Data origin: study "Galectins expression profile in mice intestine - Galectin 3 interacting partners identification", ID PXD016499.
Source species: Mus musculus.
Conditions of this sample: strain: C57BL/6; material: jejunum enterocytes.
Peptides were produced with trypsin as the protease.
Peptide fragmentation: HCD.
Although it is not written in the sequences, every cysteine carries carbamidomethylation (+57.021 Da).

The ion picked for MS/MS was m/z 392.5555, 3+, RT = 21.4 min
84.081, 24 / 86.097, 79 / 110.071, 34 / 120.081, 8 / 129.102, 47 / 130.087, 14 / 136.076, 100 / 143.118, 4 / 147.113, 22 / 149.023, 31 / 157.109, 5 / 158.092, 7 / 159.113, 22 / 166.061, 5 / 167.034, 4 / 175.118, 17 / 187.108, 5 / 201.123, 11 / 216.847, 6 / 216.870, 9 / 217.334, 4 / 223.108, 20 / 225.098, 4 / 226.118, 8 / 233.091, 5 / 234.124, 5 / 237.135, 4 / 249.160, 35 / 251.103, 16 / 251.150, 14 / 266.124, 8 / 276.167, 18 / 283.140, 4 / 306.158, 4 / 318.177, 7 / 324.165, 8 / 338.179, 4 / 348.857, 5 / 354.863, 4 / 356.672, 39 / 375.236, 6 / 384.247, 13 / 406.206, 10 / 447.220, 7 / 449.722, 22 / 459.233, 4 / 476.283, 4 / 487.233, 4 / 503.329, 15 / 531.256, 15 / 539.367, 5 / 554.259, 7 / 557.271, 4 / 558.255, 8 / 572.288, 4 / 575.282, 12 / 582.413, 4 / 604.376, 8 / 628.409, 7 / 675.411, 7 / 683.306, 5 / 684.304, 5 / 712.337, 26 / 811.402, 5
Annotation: y1 (147.113) | y4 (503.329) | y5 (604.376) | y6 (675.411) | y9(3+) (354.863) | b2 (251.150) | b3 (338.179) | b5 (572.288) | y1-H2O (129.102) | y1-NH3 (130.087) | imm(K-NH3) (84.081) | imm(L/I) (86.097) | imm(H) (110.071) | imm(Y) (136.076)
Proposed sequence: LHSYATSIRK - 0.99
Modified residues: none
Calculated mass: 1174.6459 Da
Error: -1.0 ppm
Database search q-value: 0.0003
Organism: Mus musculus
Observed mass: 1174.645 Da
Order not shown by the fragments: S7-R9
Further peaks fit a co-eluting peptide: LYSVHQEGNK, 3+, precursor 392.20. Ions: y3 (318.177) | y4 (447.220) | y5 (575.282) | y6 (712.337) | y7 (811.402)